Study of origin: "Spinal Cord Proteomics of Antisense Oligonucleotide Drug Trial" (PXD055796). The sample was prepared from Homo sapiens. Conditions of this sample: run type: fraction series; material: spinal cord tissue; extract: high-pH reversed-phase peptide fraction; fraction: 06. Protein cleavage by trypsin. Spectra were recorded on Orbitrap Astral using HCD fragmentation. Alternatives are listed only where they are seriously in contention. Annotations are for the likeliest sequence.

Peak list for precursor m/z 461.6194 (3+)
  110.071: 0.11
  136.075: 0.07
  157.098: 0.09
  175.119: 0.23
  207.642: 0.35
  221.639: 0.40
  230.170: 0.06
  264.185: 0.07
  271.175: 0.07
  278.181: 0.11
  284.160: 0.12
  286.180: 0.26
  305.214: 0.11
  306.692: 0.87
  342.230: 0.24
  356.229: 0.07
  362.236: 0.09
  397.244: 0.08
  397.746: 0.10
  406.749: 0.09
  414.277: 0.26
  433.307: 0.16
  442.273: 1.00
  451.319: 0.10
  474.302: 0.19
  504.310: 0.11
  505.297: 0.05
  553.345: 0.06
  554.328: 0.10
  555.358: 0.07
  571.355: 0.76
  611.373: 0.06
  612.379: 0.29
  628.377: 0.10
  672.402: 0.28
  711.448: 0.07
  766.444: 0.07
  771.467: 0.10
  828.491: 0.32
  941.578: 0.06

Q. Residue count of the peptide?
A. Residues: 10.

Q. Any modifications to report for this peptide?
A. Yes, it is modified: a TMTpro tag on the N-terminus.

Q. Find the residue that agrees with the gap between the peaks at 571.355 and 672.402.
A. Observed difference: 101.047. Matching residue: threonine (T). Residue mass: 101.048.

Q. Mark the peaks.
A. 175.12 = y1 +R; 474.30 = y4 +SVI; 571.36 = y5 +P; 286.18 = y5++; 672.40 = y6 +T; 771.47 = y7 +V; 828.49 = y8 +G; 941.58 = y9 +L; 442.27 = b1 +[TMTpro]-H; 221.64 = b1++; 555.36 = b2 +L; 278.18 = b2++; 612.38 = b3 +G; 306.69 = b3++; 711.45 = b4 +V; 356.23 = b4++; 406.75 = b5++ +T; 271.18 = y2-NH3; 553.35 = y5-H2O; 554.33 = y5-NH3; 397.75 = b5-H2O++; 414.28 = a1; 157.10 = internal GV; 284.16 = internal PSV; 397.24 = internal PSVI; 110.07 = imm. H; 305.21 = intact tag

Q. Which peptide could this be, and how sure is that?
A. [TMTpro]-HLGVTPSVIR
Assignment confidence: 99%

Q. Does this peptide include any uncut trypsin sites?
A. No site was missed.

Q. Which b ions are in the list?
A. b1, b2, b3, b4 and b5.